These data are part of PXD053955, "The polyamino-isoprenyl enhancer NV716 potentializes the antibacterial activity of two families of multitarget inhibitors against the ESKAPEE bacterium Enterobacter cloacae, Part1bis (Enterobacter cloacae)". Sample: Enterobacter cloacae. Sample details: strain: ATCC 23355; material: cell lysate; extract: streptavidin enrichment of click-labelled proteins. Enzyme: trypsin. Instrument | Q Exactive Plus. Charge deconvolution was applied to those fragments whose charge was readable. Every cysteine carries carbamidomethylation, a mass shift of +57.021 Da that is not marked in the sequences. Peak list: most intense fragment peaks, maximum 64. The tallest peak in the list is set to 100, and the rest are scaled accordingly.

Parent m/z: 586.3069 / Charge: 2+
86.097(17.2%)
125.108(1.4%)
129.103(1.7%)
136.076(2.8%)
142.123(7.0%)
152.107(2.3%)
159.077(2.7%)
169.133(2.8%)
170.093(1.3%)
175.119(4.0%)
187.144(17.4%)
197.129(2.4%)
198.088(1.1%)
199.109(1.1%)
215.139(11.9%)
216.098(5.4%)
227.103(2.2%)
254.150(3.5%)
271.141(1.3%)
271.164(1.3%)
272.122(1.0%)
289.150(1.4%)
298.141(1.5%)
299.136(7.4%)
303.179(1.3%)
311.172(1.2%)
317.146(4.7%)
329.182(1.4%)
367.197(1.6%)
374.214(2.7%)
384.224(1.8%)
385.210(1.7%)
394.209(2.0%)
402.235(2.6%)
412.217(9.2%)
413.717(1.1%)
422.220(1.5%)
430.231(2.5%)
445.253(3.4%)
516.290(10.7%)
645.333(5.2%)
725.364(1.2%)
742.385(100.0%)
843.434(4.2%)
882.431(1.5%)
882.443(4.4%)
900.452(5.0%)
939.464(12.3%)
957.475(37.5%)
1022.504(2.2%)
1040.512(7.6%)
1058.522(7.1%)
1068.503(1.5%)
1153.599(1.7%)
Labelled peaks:
86.097	imm(L/I)
159.077	internal TG
175.119	y1
187.144	a2
197.129	b2-18
198.088	internal TGG-18
199.109	internal TP
215.139	b2
216.098	internal TGG
227.103	internal PE
254.150	b3-18
271.141	internal AAQ
272.122	internal EAA
298.141	internal PEA
303.179	y2
311.172	b4-18
317.146	internal TGGT
329.182	b4
374.214	y3
402.235	a5
412.217	b5-18
422.220	y8^2
430.231	b5
445.253	y4
516.290	y5
645.333	y6
725.364	y7-17
742.385	y7
843.434	y8
882.443	y9-18
900.452	y9
939.464	y10-18
957.475	y10
1040.512	y11-18
1058.522	y11
Proposed sequence: LTGGTPEAAAQR
Match confidence: 0.99
Elemental formula: C48H82N16O18 | Calculated mass: 1170.5993 Da | Error: -0.0 ppm | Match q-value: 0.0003